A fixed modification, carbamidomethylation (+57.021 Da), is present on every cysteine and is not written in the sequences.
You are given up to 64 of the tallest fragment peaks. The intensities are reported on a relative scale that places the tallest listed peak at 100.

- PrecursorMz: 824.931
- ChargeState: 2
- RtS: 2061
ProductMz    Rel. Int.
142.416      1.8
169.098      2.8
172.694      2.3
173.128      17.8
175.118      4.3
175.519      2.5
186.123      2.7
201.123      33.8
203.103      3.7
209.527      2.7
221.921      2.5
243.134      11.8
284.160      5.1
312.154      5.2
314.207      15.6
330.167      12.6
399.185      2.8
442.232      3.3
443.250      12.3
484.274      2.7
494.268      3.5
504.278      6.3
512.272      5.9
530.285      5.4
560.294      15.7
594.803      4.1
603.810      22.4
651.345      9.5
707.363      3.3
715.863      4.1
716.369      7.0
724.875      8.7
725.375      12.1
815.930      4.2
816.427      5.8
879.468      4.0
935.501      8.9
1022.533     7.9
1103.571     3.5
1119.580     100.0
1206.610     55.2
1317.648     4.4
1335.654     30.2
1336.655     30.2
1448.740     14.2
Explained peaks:
y1+: 175.118
y4+: 504.278
y5+: 651.345
y8+: 935.501
y9+: 1022.533
y10+: 1119.580
y10++: 560.294
y11+: 1206.610
y11++: 603.810
y12+: 1335.654
y13+: 1448.740
y13++: 724.875
b2+: 201.123
b3+: 314.207
b4+: 443.250
b5+: 530.285
y11-H2O++: 594.803
y12-H2O+: 1317.648
y13-H2O++: 715.863
b5-H2O+: 512.272
a2+: 173.128
prec-H2O++: 815.930
prec-NH3++: 816.427
int(LE): 243.134
int(LES-H2O): 312.154
int(LES): 330.167
y13-H2O++ isotope: 716.369
y13++ isotope: 725.375
y12+ isotope: 1336.655
Match: TVLESPSGNLFTEVR (very strong, 99%)
Elemental formula: C72H117N19O25
From protein: Lipoprotein LpqB (FEAC_19450, A0A0D8FST7)
Position in protein: 45-59
Cleavage: one end was not made by the enzyme

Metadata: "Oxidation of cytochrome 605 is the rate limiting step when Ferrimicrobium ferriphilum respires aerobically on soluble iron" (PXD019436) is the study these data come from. Sampled organism(s): Ferrimicrobium acidiphilum DSM 19497. Cells lysed in 1% SDS with sonication, reduced with TCEP, alkylated with iodoacetamide, chloroform-methanol precipitated, trypsin digested, SepPak cleaned, basic reverse phase fractionated into 12 fractions; nano C18 LC on Orbitrap Fusion, DDA HCD. Proteins were proteolysed with trypsin. Acquisition: HCD on Orbitrap Fusion.